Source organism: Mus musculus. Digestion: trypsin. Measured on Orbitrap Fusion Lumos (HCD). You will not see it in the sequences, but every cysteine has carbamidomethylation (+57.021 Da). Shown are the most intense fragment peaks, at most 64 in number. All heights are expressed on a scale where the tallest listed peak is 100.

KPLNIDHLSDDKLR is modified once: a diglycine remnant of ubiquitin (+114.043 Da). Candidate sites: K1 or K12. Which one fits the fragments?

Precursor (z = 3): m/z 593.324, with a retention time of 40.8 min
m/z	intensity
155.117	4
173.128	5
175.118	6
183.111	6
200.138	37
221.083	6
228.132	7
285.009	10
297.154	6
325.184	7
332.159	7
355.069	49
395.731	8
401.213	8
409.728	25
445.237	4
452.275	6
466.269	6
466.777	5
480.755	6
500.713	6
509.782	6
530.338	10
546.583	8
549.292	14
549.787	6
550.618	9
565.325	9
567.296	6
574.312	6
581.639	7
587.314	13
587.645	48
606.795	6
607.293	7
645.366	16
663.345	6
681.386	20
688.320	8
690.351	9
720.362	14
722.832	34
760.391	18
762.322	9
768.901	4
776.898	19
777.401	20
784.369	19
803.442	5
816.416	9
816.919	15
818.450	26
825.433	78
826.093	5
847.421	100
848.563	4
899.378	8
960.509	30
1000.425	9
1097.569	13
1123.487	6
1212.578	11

KPLNIDHLSDDK(+114.04)LR, modified at K12. When tested against y13++ at 825.433, y6+ at 847.421 and y7+ at 960.509, the placement at K12 holds and the placement at K1 does not.

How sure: very high
Fragment assignments: 175.118 y1+; 200.138 LN-CO internal; 228.132 LN internal; 325.184 PLN internal; 401.213 b7-NH3++; 409.728 b7++; 466.269 b8++; 480.755 y7++; 509.782 b9++; 530.338 y3+; 549.292 y8++; 550.618 y13+++; 567.296 b10++; 587.314 precursor-H2O+++; 587.645 precursor-NH3+++; 606.795 y9++; 607.293 y9++ isotope; 645.366 y4+; 663.345 y10++; 681.386 b6+; 690.351 PLNIDH internal; 720.362 y11++; 760.391 y5+; 776.898 y12++; 777.401 y12++ isotope; 816.416 y13-H2O++; 816.919 y13-NH3++; 818.450 b7+; 825.433 y13++; 847.421 y6+; 960.509 y7+; 1097.569 y8+; 1212.578 y9+